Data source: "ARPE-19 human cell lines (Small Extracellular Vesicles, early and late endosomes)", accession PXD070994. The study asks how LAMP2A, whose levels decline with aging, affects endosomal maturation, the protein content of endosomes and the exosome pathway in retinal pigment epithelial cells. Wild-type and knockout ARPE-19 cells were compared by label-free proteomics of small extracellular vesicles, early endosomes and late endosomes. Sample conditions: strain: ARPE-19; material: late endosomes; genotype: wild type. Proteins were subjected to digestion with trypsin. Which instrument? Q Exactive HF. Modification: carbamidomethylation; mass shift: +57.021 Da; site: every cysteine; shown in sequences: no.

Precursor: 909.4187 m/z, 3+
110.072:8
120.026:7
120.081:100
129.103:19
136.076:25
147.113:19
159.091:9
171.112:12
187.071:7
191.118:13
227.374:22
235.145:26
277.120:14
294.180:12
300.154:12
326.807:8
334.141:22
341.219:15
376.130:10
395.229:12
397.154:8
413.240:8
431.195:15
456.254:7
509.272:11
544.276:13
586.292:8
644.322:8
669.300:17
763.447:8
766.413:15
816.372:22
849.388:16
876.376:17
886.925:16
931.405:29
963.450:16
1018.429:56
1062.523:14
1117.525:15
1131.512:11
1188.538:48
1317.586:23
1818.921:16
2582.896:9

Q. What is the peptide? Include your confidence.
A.
  VYDTQLENVEAFEGLSDFCNTFK, probability 99%

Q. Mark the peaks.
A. F immonium 120.081; y1-18 129.103; Y immonium 136.076; y1 147.113; internal GL 171.112; internal EG 187.071; a2 235.145; internal FE 277.120; y2 294.180; internal VEA 300.154; internal FEG 334.141; internal CNT 376.130; y3 395.229; y4 509.272; y5 669.300; y6 816.372; b7 849.388; y7 931.405; b8 963.450; y8 1018.429; b9 1062.523; y9 1131.512; y10 1188.538; y11 1317.586

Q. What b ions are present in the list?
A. b7, b8 and b9.